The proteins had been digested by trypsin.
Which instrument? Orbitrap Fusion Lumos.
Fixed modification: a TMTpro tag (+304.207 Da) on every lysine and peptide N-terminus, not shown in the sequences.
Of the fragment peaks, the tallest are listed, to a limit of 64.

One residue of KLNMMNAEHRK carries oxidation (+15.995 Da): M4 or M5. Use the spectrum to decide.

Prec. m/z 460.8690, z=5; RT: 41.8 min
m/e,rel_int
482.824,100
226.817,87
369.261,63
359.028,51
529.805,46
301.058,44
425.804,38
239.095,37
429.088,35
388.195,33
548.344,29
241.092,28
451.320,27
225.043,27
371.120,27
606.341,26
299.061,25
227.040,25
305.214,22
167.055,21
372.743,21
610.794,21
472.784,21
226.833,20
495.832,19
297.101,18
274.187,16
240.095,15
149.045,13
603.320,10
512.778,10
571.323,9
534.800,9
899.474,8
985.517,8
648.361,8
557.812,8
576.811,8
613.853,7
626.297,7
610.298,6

The fragment evidence, b4^2 at 548.344 and y7^2 at 603.320, agrees with M5 but not with M4. The peptide is KLNMM[Oxidation]NAEHRK, with the modification on M5.

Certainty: almost certain
Peaks accounted for: whole tag = 305.214, b1^2 = 369.261, y3^2 = 372.743, b2^2 = 425.804, y1 = 451.320, y5^2 = 472.784, b3^2 = 482.824, y6^2 = 529.805, b4^2 = 548.344, y7-CH4SO^2 = 571.323, y7^2 = 603.320